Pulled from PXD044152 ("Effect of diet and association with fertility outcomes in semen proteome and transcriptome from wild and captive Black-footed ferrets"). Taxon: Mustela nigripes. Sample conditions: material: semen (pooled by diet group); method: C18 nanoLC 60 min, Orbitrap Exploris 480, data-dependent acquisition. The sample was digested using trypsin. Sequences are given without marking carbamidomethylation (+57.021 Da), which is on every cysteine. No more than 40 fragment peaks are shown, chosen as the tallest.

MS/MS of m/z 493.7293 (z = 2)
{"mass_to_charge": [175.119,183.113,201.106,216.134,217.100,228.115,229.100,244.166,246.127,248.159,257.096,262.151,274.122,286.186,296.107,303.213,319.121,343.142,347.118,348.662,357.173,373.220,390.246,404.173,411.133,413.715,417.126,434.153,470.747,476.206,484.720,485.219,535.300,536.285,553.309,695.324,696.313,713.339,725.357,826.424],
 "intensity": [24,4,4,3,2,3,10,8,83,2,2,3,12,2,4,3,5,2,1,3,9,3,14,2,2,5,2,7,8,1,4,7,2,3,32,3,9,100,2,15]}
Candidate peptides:
  CLCYSKR, 99%
Elemental formula: C40H67N13O12S2; Precursor mass error: -3.4 ppm; Bond coverage: 6 of 6; From protein: Outer dense fiber protein 1 (ODF1, M3YUL5); Observed mass: 985.444 Da; Order taken from the database: none
What each peak is:
* 175.119 = y1+
* 303.213 = y2+
* 390.246 = y3+
* 553.309 = y4+
* 713.339 = y5+
* 357.173 = y5++
* 826.424 = y6+
* 413.715 = y6++
* 274.122 = b2+
* 434.153 = b3+
* 286.186 = y2-NH3+
* 373.220 = y3-NH3+
* 535.300 = y4-H2O+
* 536.285 = y4-NH3+
* 695.324 = y5-H2O+
* 696.313 = y5-NH3+
* 348.662 = y5-NH3++
* 246.127 = a2+
* 484.720 = precursor-H2O++
* 485.219 = precursor-NH3++
* 216.134 = int. SK
* 411.133 = int. CYS